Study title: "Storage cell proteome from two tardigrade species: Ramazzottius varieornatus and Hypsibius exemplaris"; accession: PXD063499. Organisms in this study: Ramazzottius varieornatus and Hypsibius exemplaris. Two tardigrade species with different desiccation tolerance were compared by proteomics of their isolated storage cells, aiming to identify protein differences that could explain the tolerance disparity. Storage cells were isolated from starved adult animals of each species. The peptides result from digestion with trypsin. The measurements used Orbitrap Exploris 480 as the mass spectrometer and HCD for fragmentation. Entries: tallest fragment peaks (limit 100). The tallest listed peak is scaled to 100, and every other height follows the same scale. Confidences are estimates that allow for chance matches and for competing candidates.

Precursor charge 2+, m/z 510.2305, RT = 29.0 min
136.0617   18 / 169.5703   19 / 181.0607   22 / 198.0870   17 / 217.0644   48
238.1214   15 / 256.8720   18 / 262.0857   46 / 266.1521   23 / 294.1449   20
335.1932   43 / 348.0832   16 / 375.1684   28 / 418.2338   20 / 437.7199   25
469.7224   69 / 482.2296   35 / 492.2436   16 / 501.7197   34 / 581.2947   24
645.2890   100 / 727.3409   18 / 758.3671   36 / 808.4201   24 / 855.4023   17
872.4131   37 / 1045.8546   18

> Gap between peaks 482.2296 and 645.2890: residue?
A residue mass of 163.0633, that of tyrosine (Y), matches the observed gap of 163.0594.

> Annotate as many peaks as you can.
{"335.1932": "y3", "482.2296": "y4", "645.2890": "y5", "758.3671": "y6", "872.4131": "y7", "262.0857": "b2", "375.1684": "b3", "581.2947": "y5-CH4SO", "808.4201": "y7-CH4SO", "855.4023": "y7-NH3", "198.0870": "b2-CH4SO", "501.7197": "prec-NH3^2"}

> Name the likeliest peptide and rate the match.
1. M(+15.99)NLYM(+15.99)STK (0.99)

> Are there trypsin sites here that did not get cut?
No missed sites.

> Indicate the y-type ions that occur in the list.
y3, y4, y5, y6 and y7.

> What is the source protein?
Isocitrate dehydrogenase [NADP] (BV898_01102, A0A1W0XD63, Hypsibius exemplaris), residues 248 to 255.